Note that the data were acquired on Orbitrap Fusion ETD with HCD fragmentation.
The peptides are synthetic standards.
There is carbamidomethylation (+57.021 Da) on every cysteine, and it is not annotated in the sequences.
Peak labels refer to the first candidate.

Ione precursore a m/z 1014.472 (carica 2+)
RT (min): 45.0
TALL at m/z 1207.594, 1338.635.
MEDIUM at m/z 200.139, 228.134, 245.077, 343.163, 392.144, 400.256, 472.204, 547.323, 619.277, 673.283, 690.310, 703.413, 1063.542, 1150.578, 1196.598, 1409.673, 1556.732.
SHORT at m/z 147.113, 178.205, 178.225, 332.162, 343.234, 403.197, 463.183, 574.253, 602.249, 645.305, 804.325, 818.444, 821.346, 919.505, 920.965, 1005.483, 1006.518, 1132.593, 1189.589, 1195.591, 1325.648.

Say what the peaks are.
[(147.113, "y1 +K"), (343.234, "y3 +PV"), (400.256, "y4 +G"), (547.323, "y5 +F"), (703.413, "y7 +GV"), (818.444, "y8 +D"), (1006.518, "y10 +ST"), (1063.542, "y11 +G"), (1150.578, "y12 +S"), (1207.594, "y13 +G"), (1338.635, "y14 +M"), (1409.673, "y15 +A"), (1556.732, "y16 +F"), (228.134, "b2 +NL"), (343.163, "b3 +D"), (472.204, "b4 +E"), (619.277, "b5 +F"), (690.310, "b6 +A"), (821.346, "b7 +M"), (1189.589, "y13-H2O"), (602.249, "b5-NH3"), (673.283, "b6-NH3"), (804.325, "b7-NH3"), (200.139, "a2"), (245.077, "internal DE"), (392.144, "internal DEF"), (463.183, "internal DEFA")]

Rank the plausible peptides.
NLDEFAMGSGSTDGVFGPVK [confident]